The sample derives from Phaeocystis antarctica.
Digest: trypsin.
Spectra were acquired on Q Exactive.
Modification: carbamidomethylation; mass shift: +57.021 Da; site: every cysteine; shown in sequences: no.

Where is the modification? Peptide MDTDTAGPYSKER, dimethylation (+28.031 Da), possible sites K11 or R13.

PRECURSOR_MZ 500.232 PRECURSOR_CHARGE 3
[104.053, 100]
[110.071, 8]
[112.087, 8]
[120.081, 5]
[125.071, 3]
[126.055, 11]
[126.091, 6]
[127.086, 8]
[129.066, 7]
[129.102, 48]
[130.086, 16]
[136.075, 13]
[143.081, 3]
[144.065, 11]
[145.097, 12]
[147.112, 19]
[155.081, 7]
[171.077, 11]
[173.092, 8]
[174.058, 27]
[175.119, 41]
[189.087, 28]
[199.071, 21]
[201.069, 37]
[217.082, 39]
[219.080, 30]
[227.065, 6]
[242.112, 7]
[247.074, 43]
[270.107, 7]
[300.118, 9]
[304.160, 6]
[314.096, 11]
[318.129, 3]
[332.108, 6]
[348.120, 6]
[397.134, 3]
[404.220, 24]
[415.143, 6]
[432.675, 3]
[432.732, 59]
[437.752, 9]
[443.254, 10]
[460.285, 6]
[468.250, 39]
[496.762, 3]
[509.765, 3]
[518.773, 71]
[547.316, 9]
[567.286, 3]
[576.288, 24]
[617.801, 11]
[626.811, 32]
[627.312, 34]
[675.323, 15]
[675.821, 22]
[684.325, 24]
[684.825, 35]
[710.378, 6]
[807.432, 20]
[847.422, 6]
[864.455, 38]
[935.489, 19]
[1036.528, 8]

The site is K11: MDTDTAGPYSK[Dimethyl]ER. Putting the modification on K11 matches y(1) at 175.119 and y(2) at 304.160; putting it on R13 does not.

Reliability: 0.90
Annotation:
ion	m/z
imm. M	104.05
imm. R-NH3	112.09
internal GP-CO	127.09
internal AG	129.07
imm. Y	136.08
internal TA-CO	145.10
internal GP	155.08
internal TA	173.09
y(1)	175.12
internal DT-CO	189.09
internal DT-H2O	199.07
internal DT	217.08
a(2)	219.08
b(2)	247.07
internal TDT-H2O	300.12
y(2)	304.16
internal DTD-H2O	314.10
internal TDT	318.13
internal DTD	332.11
b(3)	348.12
y(6)++	404.22
y(7)++	432.73
y(3)	460.29
y(8)++	468.25
y(9)-H2O++	509.77
y(9)++	518.77
y(4)	547.32
y(10)-H2O++	567.29
y(10)++	576.29
y(11)-H2O++	617.80
y(11)++	626.81
y(11)++ isotope	627.31
y(12)-H2O++	675.32
y(12)-H2O++ isotope	675.82
y(12)++	684.33
y(12)++ isotope	684.83
y(5)	710.38
y(6)	807.43
y(7)-NH3	847.42
y(7)	864.46
y(8)	935.49
y(9)	1036.53